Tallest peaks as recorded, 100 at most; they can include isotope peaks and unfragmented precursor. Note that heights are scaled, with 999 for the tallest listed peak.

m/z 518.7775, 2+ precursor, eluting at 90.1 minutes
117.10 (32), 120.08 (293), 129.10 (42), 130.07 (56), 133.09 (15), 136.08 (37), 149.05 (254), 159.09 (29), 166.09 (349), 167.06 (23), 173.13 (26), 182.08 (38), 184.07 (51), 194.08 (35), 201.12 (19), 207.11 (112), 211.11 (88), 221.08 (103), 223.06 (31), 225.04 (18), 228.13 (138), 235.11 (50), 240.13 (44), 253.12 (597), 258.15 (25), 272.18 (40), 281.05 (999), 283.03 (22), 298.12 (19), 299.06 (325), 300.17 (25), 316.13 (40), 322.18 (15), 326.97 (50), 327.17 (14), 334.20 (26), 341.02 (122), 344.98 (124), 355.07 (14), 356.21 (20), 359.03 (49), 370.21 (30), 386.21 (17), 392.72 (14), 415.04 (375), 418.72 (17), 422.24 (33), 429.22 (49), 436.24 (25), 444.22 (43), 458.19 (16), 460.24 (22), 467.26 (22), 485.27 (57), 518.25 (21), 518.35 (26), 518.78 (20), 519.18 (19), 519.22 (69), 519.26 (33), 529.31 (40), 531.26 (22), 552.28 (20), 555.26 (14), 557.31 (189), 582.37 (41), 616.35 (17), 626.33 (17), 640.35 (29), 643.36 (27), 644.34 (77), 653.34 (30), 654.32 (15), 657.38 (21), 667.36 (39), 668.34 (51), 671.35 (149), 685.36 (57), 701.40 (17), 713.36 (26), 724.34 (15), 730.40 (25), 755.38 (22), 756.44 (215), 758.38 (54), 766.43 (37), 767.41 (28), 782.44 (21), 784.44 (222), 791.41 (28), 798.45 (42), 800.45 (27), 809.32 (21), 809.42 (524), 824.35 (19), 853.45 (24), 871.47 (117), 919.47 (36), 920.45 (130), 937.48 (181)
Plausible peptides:
* VQKEWISF, very high
Modifications: none | Theoretical neutral mass: 1035.5389 Da | Matched intensity: 50% | Bond coverage: 6 of 7 | Protein's organism: Homo sapiens | Residues the ladder does not order: K3-E4
Matched peaks:
253.12: y2
809.42: y6
166.09: y1
120.08: immonium F
784.44: b6
756.44: a6
557.31: int KEWI
937.48: y7
671.35: b5
228.13: b2
920.45: y7-NH3
871.47: b7
211.11: b2-NH3
485.27: b4
235.11: y2-H2O
429.22: int EWI
240.13: int KE-H2O
444.22: int KEW
272.18: int WI-CO
316.13: int EW
766.43: b6-H2O
919.47: y7-H2O
653.34: b5-H2O
159.09: immonium W
791.41: y6-H2O
767.41: b6-NH3
643.36: a5
173.13: int IS-CO
436.24: b7²⁺
258.15: int KE
300.17: int WI
853.45: b7-H2O
460.24: y7-H2O²⁺
467.26: b4-H2O
518.78: parent²⁺
552.28: y4
298.12: int EW-H2O
201.12: int IS
386.21: int QKE
654.32: b5-NH3
392.72: b6²⁺

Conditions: In terms of species, the sample is from Homo sapiens. Experimental condition: material: primary tumor tissue (colon); clinical group: colorectal adenocarcinoma; extract: HLA class I peptides (W6/32 immunoprecipitation). These peptides were analyzed without prior protease digestion. The measurements were made on Orbitrap Ascend.